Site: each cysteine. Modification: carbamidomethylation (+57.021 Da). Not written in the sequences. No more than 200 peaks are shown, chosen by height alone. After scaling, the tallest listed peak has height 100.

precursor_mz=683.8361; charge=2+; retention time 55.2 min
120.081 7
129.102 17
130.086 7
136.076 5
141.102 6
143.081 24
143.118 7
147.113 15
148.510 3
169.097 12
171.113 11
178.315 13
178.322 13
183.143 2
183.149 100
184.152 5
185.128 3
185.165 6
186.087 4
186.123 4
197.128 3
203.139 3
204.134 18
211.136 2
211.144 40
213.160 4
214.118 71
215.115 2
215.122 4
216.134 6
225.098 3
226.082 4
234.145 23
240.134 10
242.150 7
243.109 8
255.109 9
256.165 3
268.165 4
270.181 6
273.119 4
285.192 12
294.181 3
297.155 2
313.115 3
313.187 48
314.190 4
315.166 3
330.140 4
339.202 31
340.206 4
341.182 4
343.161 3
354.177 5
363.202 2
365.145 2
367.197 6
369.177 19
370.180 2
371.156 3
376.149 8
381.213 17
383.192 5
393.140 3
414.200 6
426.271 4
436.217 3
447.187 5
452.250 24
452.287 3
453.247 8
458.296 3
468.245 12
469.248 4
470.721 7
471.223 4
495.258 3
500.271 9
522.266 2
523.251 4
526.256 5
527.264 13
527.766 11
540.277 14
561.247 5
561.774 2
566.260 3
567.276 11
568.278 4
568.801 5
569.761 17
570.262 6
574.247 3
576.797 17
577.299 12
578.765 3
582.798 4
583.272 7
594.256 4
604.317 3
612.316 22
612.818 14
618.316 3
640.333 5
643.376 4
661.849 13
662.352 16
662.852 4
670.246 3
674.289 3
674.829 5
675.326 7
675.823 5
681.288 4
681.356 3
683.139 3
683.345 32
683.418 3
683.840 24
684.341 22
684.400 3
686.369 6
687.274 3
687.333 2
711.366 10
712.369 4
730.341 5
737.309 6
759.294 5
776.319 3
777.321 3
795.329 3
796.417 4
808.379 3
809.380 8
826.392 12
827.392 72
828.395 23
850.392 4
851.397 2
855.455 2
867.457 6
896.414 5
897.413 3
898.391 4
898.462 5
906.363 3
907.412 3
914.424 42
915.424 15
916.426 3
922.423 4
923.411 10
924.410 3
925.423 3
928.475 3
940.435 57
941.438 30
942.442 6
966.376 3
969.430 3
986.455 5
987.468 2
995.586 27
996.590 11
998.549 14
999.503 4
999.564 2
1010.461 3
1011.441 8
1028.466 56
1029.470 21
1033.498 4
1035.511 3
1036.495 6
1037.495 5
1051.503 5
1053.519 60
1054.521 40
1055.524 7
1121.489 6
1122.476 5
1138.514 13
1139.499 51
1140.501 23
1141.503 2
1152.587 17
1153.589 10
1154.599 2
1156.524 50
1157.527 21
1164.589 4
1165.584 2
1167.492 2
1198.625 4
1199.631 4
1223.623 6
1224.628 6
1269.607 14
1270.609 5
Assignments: 147.113 [y1] | 234.145 [y2] | 381.213 [y3] | 452.250 [y4] | 567.276 [y5] | 730.341 [y6] | 827.392 [y7] | 414.200 [y7²⁺] | 914.424 [y8] | 1028.466 [y9] | 1156.524 [y10] | 578.765 [y10²⁺] | 1269.607 [y11] | 211.144 [b2] | 339.202 [b3] | 453.247 [b4] | 540.277 [b5] | 986.455 [b9] | 129.102 [y1-H2O] | 130.086 [y1-NH3] | 216.134 [y2-H2O] | 363.202 [y3-H2O] | 809.380 [y7-H2O] | 896.414 [y8-H2O] | 1010.461 [y9-H2O] | 1011.441 [y9-NH3] | 1138.514 [y10-H2O] | 1139.499 [y10-NH3] | 569.761 [y10-H2O²⁺] | 436.217 [b4-NH3] | 522.266 [b5-H2O] | 523.251 [b5-NH3] | 898.391 [b8-NH3] | 969.430 [b9-NH3] | 183.149 [a2] | 674.829 [p-H2O²⁺] | 675.326 [p-NH3²⁺] | 683.840 [p²⁺] | 215.115 [int. QN-CO] | 242.150 [int. IQ] | 243.109 [int. QN] | 330.140 [int. QNS] | 376.149 [int. PYD] | 447.187 [int. PYDA] | 594.256 [int. PYDAF] | 681.288 [int. PYDAFS] | 120.081 [Imm-F] | 136.076 [Imm-Y] | 184.152 [a2+i] | 340.206 [b3+i] | 568.278 [y5+i] | 570.262 [y10-H2O²⁺+i] | 675.823 [p-NH3²⁺+i] | 684.341 [p²⁺+i] | 828.395 [y7+i] | 897.413 [y8-H2O+i] | 915.424 [y8+i] | 916.426 [y8+2i] | 1029.470 [y9+i] | 1140.501 [y10-NH3+i] | 1141.503 [y10-NH3+2i] | 1157.527 [y10+i] | 1270.609 [y11+i]
Peptide: PIQNSPYDAFSK [0.99]
Modifications: none
Molecular formula: C62H91N15O20
Share of listed intensity explained: 46%
Bonds covered: 11 of 11
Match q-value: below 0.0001
Residues whose order the peaks leave open: none

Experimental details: Sample conditions: organism: Homo sapiens; method: Orbitrap Fusion Lumos, trypsin digest, EThcD. Proteins were proteolysed with trypsin. Fragmentation was done with HCD.